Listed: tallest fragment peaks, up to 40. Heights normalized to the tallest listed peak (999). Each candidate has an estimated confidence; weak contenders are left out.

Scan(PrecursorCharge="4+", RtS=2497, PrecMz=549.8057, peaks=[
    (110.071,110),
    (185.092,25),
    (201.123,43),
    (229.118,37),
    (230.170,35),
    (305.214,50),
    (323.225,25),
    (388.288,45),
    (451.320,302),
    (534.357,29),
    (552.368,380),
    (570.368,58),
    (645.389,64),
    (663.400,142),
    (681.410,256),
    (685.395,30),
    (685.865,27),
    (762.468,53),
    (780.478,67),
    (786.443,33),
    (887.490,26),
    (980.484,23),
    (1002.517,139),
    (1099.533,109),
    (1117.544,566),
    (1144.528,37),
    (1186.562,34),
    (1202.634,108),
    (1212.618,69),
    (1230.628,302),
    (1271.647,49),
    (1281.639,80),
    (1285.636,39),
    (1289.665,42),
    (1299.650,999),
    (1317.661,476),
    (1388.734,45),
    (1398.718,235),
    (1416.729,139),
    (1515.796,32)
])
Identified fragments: 451.32 (y1) | 552.37 (y2) | 681.41 (y3) | 780.48 (y4) | 570.37 (b2) | 685.40 (b3) | 786.44 (b4) | 887.49 (b5) | 1002.52 (b6) | 1117.54 (b7) | 1230.63 (b8) | 1317.66 (b9) | 1416.73 (b10) | 1515.80 (b11) | 534.36 (y2-H2O) | 663.40 (y3-H2O) | 762.47 (y4-H2O) | 1099.53 (b7-H2O) | 1212.62 (b8-H2O) | 1299.65 (b9-H2O) | 1398.72 (b10-H2O) | 1202.63 (a8) | 1289.67 (a9) | 1388.73 (a10) | 201.12 (LS internal) | 229.12 (DL internal) | 110.07 (Imm-H) | 305.21 (whole tag)
Peptide: HK[+304.2071]DTTDDLSVVETK[+304.2071] (confidence 99%)
Elemental formula: C82[13C]14H160N20[15N]4O33
Monoisotopic mass: 2195.1931 Da
Intensity explained: 91%
Cleavages seen: 12 of 13
From protein: Gap junction protein (Gjc3, F1LPT0)
Order not fixed by the main ion series: H1-K2

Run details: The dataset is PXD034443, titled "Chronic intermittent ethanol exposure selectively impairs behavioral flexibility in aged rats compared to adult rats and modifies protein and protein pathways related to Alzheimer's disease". Organism: Rattus norvegicus. Sample conditions: material: hippocampus; time: young adult (8 weeks old at start); tmt mix: ethanol gavage and water gavage rats; fraction: 13. enzyme=trypsin. Mass spectrometer: Q Exactive HF.